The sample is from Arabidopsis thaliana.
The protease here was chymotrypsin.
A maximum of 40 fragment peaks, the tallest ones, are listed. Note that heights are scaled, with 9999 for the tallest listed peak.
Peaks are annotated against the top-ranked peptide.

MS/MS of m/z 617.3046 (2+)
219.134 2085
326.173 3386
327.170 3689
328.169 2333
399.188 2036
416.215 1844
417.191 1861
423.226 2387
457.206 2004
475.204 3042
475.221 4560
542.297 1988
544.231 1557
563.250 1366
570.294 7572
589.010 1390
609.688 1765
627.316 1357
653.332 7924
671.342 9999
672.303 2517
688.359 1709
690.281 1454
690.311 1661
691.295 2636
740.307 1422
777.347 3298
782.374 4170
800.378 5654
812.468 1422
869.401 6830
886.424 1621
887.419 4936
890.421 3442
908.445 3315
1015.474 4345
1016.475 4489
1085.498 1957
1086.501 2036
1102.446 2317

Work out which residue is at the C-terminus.
Leucine or isoleucine, written L/I.

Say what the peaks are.
ion	m/z
y2+	219.134
y8+	908.445
b3+	326.173
b4+	423.226
b5+	570.294
b6+	671.342
b7+	800.378
b8+	887.419
b9+	1015.474
y4-H2O+	416.215
y4-NH3+	417.191
y8-H2O+	890.421
b6-H2O+	653.332
b7-H2O+	782.374
b8-H2O+	869.401
b10-NH3+	1085.498
a5+	542.297
int EPFT	475.221
int PFTESQ	690.311
b9+ iso1	1016.475
b10-NH3+ iso1	1086.501

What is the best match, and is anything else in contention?
PVEPFTESQSL 99%

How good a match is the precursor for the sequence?
Taking 617.3035 as the calculated m/z, the error equals +1.8 ppm.